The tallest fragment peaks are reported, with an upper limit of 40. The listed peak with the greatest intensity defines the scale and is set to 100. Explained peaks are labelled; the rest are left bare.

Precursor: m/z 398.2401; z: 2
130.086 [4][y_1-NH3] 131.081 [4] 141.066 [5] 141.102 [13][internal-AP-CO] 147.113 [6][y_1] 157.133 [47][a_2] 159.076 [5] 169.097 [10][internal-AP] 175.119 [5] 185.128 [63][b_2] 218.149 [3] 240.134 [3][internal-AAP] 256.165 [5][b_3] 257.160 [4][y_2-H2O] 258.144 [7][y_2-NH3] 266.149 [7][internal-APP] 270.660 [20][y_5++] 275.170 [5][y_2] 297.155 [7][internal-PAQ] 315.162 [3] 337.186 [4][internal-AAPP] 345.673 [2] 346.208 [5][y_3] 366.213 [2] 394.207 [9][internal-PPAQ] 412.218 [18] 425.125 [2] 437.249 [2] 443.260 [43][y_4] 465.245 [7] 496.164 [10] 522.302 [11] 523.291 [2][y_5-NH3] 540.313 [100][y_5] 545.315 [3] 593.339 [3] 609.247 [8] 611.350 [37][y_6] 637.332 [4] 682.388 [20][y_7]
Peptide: LAAPPAQK, confident, 99%
Calculated monoisotopic mass: 794.4650 Da
Error: +0.8 ppm
Cleavages seen: 7 of 7
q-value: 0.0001

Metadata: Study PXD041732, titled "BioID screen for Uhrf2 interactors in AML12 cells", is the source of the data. Source species: Mus musculus. Cells lysed in BioID buffer; biotinylated proteins captured on streptavidin Dynabeads, washed, on-bead trypsin digestion overnight; peptides in 3% acetonitrile/0.1% formic acid analysed by LC-MS/MS on a Q Exactive HF. Conditions of this sample: strain: AML12; material: hepatocyte cell line cells; genotype: doxycycline-inducible Uhrf2-BioID; treatment: doxycycline + MG-132; dose: doxycycline 10 ug/ml, MG-132 5 uM; medium: DMEM, 10% FBS, 1% penicillin/streptomycin, 50 uM biotin; extract: streptavidin pull-down of biotinylated proteins. Proteins were proteolysed with trypsin. Measurements were performed with Q Exactive HF as the instrument.